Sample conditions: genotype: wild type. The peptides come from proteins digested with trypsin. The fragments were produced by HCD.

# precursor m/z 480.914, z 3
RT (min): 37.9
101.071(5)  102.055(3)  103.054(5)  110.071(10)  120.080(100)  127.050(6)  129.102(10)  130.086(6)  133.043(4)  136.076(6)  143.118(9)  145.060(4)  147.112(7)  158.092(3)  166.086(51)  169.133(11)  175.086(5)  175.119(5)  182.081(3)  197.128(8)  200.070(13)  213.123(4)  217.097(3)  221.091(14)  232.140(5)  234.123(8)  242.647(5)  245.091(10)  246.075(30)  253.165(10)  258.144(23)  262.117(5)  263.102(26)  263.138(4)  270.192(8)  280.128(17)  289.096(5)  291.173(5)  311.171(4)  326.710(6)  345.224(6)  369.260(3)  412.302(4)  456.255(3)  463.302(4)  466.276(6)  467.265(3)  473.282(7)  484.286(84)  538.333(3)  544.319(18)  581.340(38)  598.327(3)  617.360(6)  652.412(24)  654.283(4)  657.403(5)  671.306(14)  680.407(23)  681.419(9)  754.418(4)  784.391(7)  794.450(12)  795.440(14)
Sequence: (+57.02)-DLAGC(+57.02)IHGLSNVK
Estimated confidence: very low, 30%
Peaks accounted for:
258.144  a2
129.102  y1-H2O
110.071  immonium H
147.112  y1
130.086  y1-NH3
617.360  y6
754.418  y7
145.060  a1
133.043  immonium C(cam)